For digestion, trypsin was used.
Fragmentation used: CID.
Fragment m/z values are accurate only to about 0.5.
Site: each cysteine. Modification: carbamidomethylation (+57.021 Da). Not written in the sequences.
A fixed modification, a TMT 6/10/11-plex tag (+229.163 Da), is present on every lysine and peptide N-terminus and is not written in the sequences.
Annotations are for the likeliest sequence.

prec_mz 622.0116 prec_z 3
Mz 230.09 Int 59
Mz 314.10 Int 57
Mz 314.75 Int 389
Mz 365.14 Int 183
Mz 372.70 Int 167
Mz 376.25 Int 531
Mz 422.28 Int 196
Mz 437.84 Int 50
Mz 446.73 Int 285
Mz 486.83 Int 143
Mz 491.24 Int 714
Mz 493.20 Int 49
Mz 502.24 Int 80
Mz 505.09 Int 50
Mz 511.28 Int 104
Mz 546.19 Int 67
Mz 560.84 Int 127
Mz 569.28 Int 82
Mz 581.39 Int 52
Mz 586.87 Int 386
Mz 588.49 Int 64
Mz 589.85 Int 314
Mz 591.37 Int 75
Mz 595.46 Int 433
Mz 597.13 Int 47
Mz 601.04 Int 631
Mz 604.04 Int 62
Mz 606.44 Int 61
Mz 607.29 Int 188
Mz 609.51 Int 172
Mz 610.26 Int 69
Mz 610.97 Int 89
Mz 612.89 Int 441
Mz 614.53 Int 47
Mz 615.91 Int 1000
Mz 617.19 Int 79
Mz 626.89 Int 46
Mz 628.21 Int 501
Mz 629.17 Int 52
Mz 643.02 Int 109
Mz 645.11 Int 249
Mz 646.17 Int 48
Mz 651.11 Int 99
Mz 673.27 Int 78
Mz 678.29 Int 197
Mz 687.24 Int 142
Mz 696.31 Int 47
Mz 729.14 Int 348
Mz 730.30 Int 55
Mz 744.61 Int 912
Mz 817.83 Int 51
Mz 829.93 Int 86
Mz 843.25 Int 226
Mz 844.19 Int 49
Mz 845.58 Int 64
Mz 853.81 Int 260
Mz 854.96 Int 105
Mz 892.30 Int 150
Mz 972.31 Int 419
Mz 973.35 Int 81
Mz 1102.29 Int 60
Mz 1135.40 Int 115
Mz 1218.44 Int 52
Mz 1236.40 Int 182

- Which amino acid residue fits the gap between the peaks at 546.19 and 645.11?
  The gap is 98.92, which matches valine (V), residue mass 99.07.

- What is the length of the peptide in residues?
  12 residues long.

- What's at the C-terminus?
  K (lysine).

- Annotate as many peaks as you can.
  615.91 → prec-H2O³⁺
744.61 → b11²⁺
491.24 → y2
376.25 → y1
628.21 → y3
972.31 → b7
314.75 → y3²⁺
729.14 → y4
446.73 → y5²⁺
645.11 → b4
843.25 → b6
678.29 → b10-H2O²⁺
422.28 → b6²⁺
365.14 → y4²⁺
1236.40 → b9
372.70 → b5²⁺
892.30 → y5
486.83 → b7²⁺
687.24 → b10²⁺
560.84 → y7²⁺
1135.40 → b8
511.28 → y6²⁺
651.11 → y9-NH3²⁺ or y9-H2O²⁺
973.35 → b7 isotope
502.24 → y6-H2O²⁺
617.19 → a4
546.19 → b3
730.30 → y4 isotope
1218.44 → b9-H2O
629.17 → y3 isotope
844.19 → b6 isotope
646.17 → b4 isotope

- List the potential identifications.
  SQTVVVEYTHDK
Reliability: 0.99

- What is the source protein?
  E3 ubiquitin-protein ligase pellino homolog 2 (Peli2, Q8BST6), residues 86 to 97.

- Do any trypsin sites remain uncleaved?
  No.

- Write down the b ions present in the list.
  b3, b4, b5, b6, b7, b8, b9, b10 and b11.